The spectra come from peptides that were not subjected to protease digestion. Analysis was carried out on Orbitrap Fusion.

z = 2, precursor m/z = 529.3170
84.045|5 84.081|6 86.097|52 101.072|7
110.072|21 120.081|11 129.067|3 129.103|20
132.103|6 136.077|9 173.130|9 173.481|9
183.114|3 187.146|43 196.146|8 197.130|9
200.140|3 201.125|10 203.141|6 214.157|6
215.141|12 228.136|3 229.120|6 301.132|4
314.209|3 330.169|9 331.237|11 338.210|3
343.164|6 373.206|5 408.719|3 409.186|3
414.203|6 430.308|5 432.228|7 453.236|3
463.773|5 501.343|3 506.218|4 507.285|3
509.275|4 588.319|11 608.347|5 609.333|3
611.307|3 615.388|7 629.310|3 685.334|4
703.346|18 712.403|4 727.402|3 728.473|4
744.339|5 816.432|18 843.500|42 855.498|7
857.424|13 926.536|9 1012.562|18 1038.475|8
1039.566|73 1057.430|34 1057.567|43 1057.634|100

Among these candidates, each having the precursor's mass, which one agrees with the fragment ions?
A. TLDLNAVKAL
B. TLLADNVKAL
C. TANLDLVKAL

The answer is A.

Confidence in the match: 99%
Annotation: y1 (132.103), y2 (203.141), y3 (331.237), y4 (430.308), y5 (501.343), y6 (615.388), y7 (728.473), y8 (843.500), b2 (215.141), b3 (330.169), b7 (727.402), b8 (855.498), b9 (926.536), b9^2 (463.773), y3-NH3 (314.209), b2-H2O (197.130), b6-NH3 (611.307), a2 (187.146), p (1057.634), int. DLN (343.164), int. DLNA (414.203), immonium K-NH3 (84.081), immonium L/I (86.097)
Further peaks fit a co-eluting peptide: QILDGVHYL [z=2] - y3 (432.228), y5 (588.319), y6 (703.346), y7 (816.432)